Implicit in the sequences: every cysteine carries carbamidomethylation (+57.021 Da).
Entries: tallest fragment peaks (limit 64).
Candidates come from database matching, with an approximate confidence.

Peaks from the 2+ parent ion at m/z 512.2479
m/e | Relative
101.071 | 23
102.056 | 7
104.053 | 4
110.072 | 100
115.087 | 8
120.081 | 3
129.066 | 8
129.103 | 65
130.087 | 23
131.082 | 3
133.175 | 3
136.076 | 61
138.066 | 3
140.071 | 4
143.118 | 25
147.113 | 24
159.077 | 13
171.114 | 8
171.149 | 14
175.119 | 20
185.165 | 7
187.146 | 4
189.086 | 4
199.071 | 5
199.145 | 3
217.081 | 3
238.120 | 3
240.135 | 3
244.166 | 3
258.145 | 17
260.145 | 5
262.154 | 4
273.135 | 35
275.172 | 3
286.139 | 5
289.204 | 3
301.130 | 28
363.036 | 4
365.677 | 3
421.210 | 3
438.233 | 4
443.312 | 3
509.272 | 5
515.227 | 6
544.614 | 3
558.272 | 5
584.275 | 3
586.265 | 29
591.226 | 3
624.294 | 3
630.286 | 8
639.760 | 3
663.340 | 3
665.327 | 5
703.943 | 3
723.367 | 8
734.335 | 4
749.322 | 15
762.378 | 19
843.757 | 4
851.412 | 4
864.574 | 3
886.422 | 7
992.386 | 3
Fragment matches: Q immonium (101.071) | H immonium (110.072) | y1-18 (129.103) | y1-17 (130.087) | Y immonium (136.076) | y1 (147.113) | y2-17 (258.145) | a2 (273.135) | y2 (275.172) | int VDA (286.139) | b2 (301.130) | y3-17 (421.210) | y3 (438.233) | y4 (509.272) | b4 (515.227) | b5 (586.265) | y5 (624.294) | y6 (723.367) | b6 (749.322) | y7 (886.422)
Call: HYVDAYQK
Posterior probability: 0.99
Also possible: none close
Modifications: none
Molecular formula: C47H66N12O14
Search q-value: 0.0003
Protein: Intraflagellar transport protein 27 homolog (Tb927.3.5550, Q580S0)
Position in protein: 167-174
Order not shown by the fragments: none

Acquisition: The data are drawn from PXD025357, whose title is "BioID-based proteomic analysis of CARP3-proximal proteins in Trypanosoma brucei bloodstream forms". Organism: Trypanosoma brucei. Conditions of this sample: material: cells; time: bloodstream form. The digesting enzyme was trypsin. The peptides were measured on Q Exactive. Charge deconvolution was applied to those fragments whose charge was readable.